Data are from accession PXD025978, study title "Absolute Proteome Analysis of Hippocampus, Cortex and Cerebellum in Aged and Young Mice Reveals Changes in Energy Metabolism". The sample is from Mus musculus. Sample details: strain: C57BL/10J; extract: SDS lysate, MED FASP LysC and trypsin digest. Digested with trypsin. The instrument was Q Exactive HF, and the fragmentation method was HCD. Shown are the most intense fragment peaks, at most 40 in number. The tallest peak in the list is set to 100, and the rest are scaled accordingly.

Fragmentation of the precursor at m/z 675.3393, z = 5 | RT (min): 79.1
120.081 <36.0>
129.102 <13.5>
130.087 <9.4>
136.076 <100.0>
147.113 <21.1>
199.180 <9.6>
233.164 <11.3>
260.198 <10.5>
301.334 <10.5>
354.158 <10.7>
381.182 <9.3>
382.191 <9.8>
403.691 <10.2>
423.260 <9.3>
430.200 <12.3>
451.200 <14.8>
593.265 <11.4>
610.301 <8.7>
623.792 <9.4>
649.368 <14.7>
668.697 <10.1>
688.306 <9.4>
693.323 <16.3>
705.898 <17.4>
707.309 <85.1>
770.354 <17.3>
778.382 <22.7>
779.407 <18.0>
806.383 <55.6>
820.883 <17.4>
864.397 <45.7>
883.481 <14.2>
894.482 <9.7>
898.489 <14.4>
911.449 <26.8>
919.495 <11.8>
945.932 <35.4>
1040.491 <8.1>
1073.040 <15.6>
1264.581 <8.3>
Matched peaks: 147.113 -> y1 | 260.198 -> y2 | 423.260 -> y3 | 705.898 -> y12++ | 1073.040 -> y18++ | 382.191 -> b3 | 610.301 -> b5 | 129.102 -> y1-H2O | 130.087 -> y1-NH3 | 120.081 -> imm(F) | 136.076 -> imm(Y)
Rank 1: MHIVEQTEFIDDQTFQPHRSTALQPYIK
Chance of being right: 0.90
Could also be: -
Calculated monoisotopic mass: 3371.6609 Da
Error: -0.2 ppm
Matched intensity: 31%
Backbone bonds with an ion: 7 of 27
Protein match: Rho GTPase-activating protein 35 (Arhgap35, Q91YM2)
Observed mass: 3371.660 Da
Residues the ladder does not order: M1-I3, V4-E5, Q6-I10, D11-Q16, P17-P25